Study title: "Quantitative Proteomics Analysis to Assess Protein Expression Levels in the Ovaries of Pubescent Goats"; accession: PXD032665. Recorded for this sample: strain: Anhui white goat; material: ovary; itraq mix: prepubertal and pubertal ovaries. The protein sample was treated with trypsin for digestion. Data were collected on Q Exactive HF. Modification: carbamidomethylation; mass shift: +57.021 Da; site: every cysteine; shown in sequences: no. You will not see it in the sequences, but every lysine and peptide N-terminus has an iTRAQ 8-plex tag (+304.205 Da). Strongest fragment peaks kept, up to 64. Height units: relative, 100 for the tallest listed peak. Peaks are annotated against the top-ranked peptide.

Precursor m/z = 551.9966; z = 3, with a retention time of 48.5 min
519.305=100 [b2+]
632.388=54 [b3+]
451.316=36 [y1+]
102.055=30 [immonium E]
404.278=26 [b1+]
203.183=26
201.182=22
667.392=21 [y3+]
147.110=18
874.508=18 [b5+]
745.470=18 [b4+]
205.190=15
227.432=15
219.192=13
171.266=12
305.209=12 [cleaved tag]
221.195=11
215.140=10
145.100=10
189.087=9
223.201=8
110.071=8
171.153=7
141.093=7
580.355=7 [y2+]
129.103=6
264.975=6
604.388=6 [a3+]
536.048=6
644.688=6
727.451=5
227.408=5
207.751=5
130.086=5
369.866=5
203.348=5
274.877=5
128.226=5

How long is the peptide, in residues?
The peptide has 9 residues.

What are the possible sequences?
* VDLIELSEK - 0.99

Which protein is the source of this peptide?
Virilizer N-terminal domain-containing protein (A0A8C2RUU0), residues 1555 to 1563; number of other genes with the same peptide: 2.